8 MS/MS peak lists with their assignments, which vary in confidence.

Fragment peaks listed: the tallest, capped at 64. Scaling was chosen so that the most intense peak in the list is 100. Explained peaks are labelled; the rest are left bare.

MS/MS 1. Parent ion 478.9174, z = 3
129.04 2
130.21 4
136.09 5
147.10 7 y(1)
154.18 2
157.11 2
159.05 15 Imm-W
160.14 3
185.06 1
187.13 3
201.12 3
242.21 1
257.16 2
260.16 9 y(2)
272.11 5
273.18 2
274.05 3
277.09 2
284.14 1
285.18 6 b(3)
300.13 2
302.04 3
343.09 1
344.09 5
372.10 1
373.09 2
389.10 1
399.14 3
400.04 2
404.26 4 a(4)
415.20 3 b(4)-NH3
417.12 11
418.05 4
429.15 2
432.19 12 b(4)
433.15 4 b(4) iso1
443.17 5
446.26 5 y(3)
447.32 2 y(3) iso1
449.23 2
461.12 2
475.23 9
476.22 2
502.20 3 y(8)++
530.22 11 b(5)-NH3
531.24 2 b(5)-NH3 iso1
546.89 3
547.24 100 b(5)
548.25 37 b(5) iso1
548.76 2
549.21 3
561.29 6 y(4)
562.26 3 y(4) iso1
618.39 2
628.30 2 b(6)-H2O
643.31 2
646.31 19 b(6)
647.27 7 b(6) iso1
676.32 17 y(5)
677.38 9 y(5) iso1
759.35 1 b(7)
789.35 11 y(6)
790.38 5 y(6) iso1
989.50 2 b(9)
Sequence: RGAFDVLDDWLK
ID confidence: 99%
Molecular formula: C66H99N17O19 | Error: +0.0 ppm | Protein: Photosystem II D2 protein (psbD, Q116J3) | Precursor neutral mass: 1433.730 Da | Order not shown by the fragments: R1-A3

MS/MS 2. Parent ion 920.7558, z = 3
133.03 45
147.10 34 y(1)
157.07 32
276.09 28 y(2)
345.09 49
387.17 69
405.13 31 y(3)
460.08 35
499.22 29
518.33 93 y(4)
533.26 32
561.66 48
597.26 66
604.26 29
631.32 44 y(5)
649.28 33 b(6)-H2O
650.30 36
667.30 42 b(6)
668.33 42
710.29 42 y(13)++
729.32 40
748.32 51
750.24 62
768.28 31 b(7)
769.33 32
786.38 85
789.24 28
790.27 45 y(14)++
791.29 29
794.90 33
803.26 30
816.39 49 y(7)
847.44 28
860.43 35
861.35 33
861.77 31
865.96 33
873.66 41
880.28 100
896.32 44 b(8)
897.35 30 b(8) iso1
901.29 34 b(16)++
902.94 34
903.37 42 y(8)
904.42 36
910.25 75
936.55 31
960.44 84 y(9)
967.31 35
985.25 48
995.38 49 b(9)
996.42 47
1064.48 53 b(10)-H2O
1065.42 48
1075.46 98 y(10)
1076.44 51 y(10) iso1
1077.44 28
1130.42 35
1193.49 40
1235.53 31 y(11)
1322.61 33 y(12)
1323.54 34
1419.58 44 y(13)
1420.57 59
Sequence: TPFSSFTQVSVC[Carbamidomethyl]PSC[Carbamidomethyl]N[Deamidated]GSGQIIEEK
ID confidence: 98%
Molecular formula: C117H182N30O43S2 | Error: +1.3 ppm | Protein: Chaperone protein DnaJ (dnaJ, Q114R3) | Precursor neutral mass: 2759.246 Da | Order not shown by the fragments: T1-F6, S10-V11, G19-Q20

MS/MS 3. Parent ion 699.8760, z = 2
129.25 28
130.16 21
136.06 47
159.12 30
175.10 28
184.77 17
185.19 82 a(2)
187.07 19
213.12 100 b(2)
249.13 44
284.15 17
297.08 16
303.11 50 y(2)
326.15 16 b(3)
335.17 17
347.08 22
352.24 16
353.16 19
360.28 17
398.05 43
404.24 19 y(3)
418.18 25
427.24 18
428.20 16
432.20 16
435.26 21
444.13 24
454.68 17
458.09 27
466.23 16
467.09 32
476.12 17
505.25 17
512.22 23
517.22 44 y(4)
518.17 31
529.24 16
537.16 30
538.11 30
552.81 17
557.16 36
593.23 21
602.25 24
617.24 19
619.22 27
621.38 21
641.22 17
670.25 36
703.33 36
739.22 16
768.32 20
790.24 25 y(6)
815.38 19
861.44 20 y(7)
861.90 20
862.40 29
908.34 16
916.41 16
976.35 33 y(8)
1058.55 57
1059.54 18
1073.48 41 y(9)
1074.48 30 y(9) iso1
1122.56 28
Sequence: VILPDAC[Carbamidomethyl]ILTHF
ID confidence: 99%
Molecular formula: C65H103N15O17S | Error: -0.2 ppm | Protein: Adenylosuccinate lyase (Tery_4169, Q10X49) | Precursor neutral mass: 1397.737 Da | Order not shown by the fragments: V1-I2, C7-I8, H11-F12

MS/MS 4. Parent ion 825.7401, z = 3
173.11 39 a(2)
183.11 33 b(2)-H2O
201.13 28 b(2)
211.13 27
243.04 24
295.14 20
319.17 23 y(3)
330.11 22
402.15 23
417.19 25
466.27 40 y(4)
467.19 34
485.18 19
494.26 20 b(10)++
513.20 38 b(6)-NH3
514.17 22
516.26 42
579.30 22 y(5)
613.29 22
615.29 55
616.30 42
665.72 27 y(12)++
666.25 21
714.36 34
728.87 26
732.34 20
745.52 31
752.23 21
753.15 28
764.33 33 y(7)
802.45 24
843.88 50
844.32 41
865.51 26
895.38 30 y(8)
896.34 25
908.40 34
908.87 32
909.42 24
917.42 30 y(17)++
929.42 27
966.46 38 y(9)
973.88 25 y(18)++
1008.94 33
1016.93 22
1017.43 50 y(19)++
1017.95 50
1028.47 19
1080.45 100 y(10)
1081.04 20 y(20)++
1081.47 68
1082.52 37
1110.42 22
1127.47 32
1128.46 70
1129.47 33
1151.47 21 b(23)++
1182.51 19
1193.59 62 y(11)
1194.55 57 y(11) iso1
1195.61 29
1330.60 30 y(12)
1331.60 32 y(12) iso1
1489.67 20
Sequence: LSGGQSIEQSSAHLNAMNALFGSR
ID confidence: 99%
Molecular formula: C103H167N33O36S | Error: +0.5 ppm | Protein: Probable fructose-bisphosphate aldolase class 1 (Tery_1687, Q114W6) | Precursor neutral mass: 2474.198 Da | Order not shown by the fragments: L1-S2, E8-S10, S11-A12, N18-A19, G22-S23

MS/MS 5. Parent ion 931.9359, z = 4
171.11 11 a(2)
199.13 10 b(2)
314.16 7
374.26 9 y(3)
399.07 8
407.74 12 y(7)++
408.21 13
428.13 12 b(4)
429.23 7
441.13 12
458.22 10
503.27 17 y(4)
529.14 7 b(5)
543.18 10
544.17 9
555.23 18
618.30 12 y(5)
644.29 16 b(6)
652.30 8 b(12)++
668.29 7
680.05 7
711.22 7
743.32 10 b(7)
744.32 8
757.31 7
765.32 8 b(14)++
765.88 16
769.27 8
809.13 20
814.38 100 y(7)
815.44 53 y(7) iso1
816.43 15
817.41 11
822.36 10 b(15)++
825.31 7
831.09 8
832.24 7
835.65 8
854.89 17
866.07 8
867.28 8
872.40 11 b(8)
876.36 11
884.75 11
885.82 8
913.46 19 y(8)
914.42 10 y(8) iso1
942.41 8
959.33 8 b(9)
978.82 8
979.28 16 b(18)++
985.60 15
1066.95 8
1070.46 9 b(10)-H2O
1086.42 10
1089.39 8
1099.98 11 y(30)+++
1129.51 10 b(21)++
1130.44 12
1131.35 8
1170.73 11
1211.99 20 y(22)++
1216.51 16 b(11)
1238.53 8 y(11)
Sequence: TPTQTDVESEKSPEIQADVDSQTSSEVPVDENLK plus a sodium ion in place of a proton (+21.982 Da), site not determined
ID confidence: 90%
Protein: Tetratricopeptide TPR_2 (Tery_3314, Q10ZA6) | Precursor neutral mass: 3723.714 Da

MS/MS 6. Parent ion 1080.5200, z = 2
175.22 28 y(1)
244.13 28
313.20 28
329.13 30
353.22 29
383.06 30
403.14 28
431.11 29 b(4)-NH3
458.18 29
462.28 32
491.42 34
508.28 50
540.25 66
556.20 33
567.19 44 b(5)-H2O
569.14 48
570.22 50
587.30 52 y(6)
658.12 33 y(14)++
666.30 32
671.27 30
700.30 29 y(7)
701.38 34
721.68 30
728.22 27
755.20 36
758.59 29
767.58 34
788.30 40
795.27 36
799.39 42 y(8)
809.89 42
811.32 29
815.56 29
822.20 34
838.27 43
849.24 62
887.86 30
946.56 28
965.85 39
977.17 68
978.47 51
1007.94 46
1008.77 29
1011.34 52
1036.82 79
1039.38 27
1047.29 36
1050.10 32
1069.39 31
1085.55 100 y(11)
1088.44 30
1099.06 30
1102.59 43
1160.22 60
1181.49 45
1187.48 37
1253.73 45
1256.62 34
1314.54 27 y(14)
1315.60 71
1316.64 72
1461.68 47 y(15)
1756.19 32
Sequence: QGFDHLFGGDGNDVLIGGQGR with an M+1 precursor
ID confidence: 90%
Molecular formula: C93H139N29O31 | Protein: Na-Ca exchanger/integrin-beta4 (Tery_3408, Q10Z15) | Precursor neutral mass: 2159.025 Da (M+1 peak) | Order not shown by the fragments: Q1-L6, G8-D10, G11-D13, I16-G20

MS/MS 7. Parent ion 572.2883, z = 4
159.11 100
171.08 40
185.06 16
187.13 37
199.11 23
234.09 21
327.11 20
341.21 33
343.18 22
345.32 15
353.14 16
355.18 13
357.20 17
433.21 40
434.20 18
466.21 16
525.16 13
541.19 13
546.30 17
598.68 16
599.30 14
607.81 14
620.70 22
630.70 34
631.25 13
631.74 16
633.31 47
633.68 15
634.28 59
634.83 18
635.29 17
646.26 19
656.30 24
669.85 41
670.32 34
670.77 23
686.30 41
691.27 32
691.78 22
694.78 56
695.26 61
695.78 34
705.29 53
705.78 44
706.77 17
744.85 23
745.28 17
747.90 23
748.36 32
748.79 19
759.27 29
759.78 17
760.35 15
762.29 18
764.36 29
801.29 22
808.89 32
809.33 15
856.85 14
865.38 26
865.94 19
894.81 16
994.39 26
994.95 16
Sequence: unidentified
Precursor neutral mass: 2285.124 Da

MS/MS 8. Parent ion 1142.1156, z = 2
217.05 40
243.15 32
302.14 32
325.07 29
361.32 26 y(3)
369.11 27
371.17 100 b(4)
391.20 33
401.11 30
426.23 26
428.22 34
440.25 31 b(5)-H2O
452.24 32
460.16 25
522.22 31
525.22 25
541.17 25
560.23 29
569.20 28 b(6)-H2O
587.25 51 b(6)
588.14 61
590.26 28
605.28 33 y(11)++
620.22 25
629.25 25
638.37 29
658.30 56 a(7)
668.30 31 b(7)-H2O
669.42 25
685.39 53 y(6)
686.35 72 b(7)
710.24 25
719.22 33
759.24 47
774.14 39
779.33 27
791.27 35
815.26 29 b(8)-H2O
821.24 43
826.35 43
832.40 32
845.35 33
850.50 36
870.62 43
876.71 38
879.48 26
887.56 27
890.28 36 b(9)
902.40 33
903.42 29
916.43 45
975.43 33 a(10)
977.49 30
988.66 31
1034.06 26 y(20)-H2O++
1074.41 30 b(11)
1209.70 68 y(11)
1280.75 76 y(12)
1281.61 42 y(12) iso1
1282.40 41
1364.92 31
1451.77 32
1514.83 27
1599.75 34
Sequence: PTGDSEVFGIAPLLNSPNITIK
ID confidence: 90%
Molecular formula: C103H167N25O33 | Error: +0.4 ppm | Protein: Glucose-methanol-choline oxidoreductase (Tery_0275, Q119R7) | Precursor neutral mass: 2282.217 Da | Order not shown by the fragments: P1-D4, S5-E6, F8-G9, P12-S16, P17-I19, T20-K22

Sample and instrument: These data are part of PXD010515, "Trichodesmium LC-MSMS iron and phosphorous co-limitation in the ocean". Sample origin: Trichodesmium erythraeum IMS101. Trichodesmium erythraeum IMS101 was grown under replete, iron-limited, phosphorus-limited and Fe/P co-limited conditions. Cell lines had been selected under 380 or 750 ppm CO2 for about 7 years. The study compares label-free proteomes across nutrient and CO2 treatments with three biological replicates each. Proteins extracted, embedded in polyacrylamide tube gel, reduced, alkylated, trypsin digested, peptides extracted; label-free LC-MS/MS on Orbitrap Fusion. The sample was digested using trypsin. The peptides were measured on Orbitrap Fusion. Expect fragment mass errors of up to 0.5 m/z.